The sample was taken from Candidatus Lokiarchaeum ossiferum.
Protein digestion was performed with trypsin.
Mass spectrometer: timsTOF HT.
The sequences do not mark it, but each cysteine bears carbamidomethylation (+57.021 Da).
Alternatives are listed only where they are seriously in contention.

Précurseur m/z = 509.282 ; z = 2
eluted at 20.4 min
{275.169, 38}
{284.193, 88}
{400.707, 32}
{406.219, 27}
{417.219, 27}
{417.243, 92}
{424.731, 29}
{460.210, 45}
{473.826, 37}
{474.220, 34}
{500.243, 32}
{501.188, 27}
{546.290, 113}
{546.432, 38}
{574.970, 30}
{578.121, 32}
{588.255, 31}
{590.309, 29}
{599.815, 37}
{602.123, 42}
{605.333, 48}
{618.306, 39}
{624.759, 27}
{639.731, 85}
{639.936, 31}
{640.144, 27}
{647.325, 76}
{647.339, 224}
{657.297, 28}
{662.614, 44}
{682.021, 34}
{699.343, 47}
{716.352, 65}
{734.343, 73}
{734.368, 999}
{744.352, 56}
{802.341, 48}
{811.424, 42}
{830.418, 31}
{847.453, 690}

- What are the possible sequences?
  AVISTEAAQK
Reliability: near certain
Next best: none

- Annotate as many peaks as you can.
  y7 734.368; y8 847.453; y6 647.339; y5 546.290; y4 417.243; b3 284.193; y7-H2O 716.352; y2 275.169; y8-NH3 830.418

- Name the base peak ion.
  m/z 734.368: y7, the last 7 residues (STEAAQK), charge 1+.